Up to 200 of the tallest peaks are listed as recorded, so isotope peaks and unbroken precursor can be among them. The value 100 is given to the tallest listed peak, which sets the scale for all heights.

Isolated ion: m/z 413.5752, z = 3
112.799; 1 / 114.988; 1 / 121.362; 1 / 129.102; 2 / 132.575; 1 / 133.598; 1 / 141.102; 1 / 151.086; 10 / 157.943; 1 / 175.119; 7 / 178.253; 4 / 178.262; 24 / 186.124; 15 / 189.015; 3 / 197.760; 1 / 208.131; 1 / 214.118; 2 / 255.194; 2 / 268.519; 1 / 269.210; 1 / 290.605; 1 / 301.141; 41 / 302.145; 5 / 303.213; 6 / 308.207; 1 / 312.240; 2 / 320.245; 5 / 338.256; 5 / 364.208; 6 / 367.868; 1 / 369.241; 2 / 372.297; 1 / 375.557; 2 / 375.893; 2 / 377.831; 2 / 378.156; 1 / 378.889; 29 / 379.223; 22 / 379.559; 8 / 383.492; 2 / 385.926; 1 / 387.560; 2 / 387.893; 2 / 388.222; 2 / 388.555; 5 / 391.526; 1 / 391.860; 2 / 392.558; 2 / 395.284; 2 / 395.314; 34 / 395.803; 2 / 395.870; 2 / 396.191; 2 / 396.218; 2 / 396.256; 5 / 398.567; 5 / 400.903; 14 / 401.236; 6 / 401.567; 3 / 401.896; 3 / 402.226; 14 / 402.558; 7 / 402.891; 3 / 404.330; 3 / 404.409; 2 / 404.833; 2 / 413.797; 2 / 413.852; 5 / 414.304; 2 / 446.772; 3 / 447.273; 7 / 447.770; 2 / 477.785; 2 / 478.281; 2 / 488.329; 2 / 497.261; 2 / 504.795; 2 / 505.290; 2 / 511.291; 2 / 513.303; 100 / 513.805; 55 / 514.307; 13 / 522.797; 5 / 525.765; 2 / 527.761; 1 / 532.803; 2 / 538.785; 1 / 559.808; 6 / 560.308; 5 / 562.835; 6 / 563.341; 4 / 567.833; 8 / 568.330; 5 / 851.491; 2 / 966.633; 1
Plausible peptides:
1) NVARYFGKKR (prob. 0.99)
Theoretical neutral mass: 1237.7044 Da | Precursor error: -0.5 ppm | Explained intensity: 37% | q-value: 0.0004 | Source protein: YEATS domain-containing protein 4 (YEATS4, O95619) | Residues: 29-38 | Organism: Homo sapiens | Residues whose order the peaks leave open: R4-F6, G7-K8
Interpreted peaks: 513.30 is y8(2+); 513.81 is y8(2+) M+1; 186.12 is a2; 514.31 is y8(2+) M+2; 175.12 is y1; 562.84 is y9(2+); 303.21 is y2; 563.34 is y9(2+) M+1; 488.33 is y4; 532.80 is b9(2+); 375.89 is y9(3+) M+1; 214.12 is b2; 477.79 is y7(2+); 504.80 is y8-17(2+); 375.56 is y9(3+); 396.19 is b7-17(2+)

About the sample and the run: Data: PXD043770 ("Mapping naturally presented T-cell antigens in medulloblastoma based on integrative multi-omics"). This one is from Homo sapiens. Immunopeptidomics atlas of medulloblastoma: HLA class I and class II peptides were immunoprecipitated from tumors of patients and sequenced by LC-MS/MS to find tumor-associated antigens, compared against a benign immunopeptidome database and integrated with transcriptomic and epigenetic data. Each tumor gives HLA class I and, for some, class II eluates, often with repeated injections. Sample details: material: brain tumor tissue; clinical group: medulloblastoma; extract: HLA class I immunoprecipitation (W6/32). The analysis was done without digesting the sample with a protease. Mass spectrometer Orbitrap Fusion Lumos, fragmentation CID.